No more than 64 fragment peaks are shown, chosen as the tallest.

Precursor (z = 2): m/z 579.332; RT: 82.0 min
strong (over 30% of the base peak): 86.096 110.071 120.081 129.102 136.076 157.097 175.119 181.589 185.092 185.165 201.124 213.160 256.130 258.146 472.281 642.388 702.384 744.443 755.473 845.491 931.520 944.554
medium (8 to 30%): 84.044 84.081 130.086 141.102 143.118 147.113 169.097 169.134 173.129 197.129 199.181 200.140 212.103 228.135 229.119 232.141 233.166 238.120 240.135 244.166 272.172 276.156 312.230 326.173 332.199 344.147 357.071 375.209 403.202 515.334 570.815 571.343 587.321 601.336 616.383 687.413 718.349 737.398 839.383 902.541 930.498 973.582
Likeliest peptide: SPAFLAVPVEK (0.99)
Modified residues: none; Species: Homo sapiens; Neutral mass: 1156.649 Da; Peptide ends: one end was not made by the enzyme; Residues the ladder does not order: S1-P2, P8-V9
Interpreted peaks: E-H2O immonium = 84.044 | K-NH3 immonium = 84.081 | L/I immonium = 86.096 | F immonium = 120.081 | y1-H2O = 129.102 | y1-NH3 = 130.086 | y1 = 147.113 | a2 = 157.097 | b2 = 185.092 | a3 = 228.135 | b3-H2O = 238.120 | b3 = 256.130 | y2-H2O = 258.146 | y2 = 276.156 | int PVE = 326.173 | int AFL = 332.199 | b4 = 403.202 | y4 = 472.281 | parent-NH3++ = 570.815 | y5 = 571.343 | b6 = 587.321 | y6 = 642.388 | y7 = 755.473 | y8 = 902.541 | y9 = 973.582

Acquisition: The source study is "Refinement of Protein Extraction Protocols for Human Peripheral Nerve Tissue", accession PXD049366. Taxonomy: Homo sapiens. Peptides were produced with trypsin as the protease. Data were collected with HCD fragmentation on Orbitrap Eclipse.